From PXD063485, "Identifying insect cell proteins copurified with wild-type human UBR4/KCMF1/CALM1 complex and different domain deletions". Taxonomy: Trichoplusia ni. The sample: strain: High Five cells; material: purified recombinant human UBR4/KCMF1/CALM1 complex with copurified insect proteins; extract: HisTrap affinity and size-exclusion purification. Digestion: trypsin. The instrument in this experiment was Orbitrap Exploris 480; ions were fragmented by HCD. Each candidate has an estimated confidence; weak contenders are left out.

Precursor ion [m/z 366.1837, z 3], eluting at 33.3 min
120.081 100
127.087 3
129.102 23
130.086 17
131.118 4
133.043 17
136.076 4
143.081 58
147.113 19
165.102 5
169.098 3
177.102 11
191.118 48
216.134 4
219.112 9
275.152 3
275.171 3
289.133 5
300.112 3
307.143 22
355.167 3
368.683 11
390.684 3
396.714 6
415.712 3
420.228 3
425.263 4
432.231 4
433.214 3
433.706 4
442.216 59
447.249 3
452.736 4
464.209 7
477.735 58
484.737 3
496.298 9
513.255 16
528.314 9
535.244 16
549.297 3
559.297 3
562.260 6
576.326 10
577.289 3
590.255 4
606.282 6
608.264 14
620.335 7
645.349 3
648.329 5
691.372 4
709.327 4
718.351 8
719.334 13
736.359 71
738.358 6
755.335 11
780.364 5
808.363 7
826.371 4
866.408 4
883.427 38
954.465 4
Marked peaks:
y1 +K: 147.113
y2 +C[Carbamidomethyl]: 307.143
y3 +I: 420.228
y4 +R: 576.326
y5 +C[Carbamidomethyl]: 736.359
y5^2: 368.683
y6 +F: 883.427
y6^2: 442.216
y7 +A: 954.465
y7^2: 477.735
y8^2 +A: 513.255
b2 +AA: 143.081
y1-H2O: 129.102
y1-NH3: 130.086
y2-H2O: 289.133
y4-NH3: 559.297
y5-NH3: 719.334
y6-NH3: 866.408
y6-NH3^2: 433.706
int(AF-CO): 191.118
int(AF): 219.112
int(FC[Carbamidomethyl]R): 464.209
int(AFC[Carbamidomethyl]R): 535.244
int(FC[Carbamidomethyl]RI): 577.289
int(C[Carbamidomethyl]RIC[Carbamidomethyl]): 590.255
imm F: 120.081
imm C(cam): 133.043
Best match: AAAFC[Carbamidomethyl]RIC[Carbamidomethyl]K, probability 99%
Modifications: carbamidomethylation on C5 and carbamidomethylation on C8
Monoisotopic mass: 1095.5318 Da
Precursor error: -2.3 ppm
Matched intensity: 77%
Measured neutral mass: 1095.529 Da
Stretches of unproven order: none